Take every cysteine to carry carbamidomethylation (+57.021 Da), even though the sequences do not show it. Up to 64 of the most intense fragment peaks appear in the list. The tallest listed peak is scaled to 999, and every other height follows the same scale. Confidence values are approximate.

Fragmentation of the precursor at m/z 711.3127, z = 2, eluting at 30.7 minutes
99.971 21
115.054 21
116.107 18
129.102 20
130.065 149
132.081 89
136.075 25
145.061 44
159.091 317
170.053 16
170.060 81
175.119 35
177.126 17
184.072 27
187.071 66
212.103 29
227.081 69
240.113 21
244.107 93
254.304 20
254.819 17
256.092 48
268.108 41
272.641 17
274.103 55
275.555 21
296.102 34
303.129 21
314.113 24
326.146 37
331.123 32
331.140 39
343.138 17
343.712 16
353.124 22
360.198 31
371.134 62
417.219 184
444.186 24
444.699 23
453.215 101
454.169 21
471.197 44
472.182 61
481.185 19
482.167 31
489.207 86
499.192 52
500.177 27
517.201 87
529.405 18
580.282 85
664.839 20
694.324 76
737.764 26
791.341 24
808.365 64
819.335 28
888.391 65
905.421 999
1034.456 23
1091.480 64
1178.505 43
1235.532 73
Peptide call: WGSGEPNNYGGQR
Est. probability: 99%
Monoisotopic mass: 1420.6120 Da; Precursor error: -0.8 ppm; Share of listed intensity explained: 71%; Cleavages seen: 11 of 12; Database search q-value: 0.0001; Source protein: Galactose-specific lectin nattectin-like (LOC115585363, A0A671YZV5); Measured neutral mass: 1420.611 Da; Order taken from the database: G11-Q12
Peak assignments: imm. Y (136.075), internal GS (145.061), imm. W (159.091), y1 (175.119), internal GE (187.071), internal PN (212.103), b2 (244.107), internal SGE-H2O (256.092), internal SGE (274.103), internal PNN (326.146), internal GSGE (331.123), b3 (331.140), y3 (360.198), y4 (417.219), y8-NH3++ (444.699), y8++ (453.215), a5 (489.207), b5-H2O (499.192), b5 (517.201), y5 (580.282), y6 (694.324), y7-NH3 (791.341), y7 (808.365), y8-NH3 (888.391), y8 (905.421), y9 (1034.456), y10 (1091.480), y11 (1178.505), y12 (1235.532)

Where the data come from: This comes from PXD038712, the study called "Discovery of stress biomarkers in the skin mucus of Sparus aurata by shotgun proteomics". Species sampled: Sparus aurata. Conditions of this sample: material: skin mucus; treatment: hypoxia. Protein cleavage by trypsin. Data acquired on Q Exactive.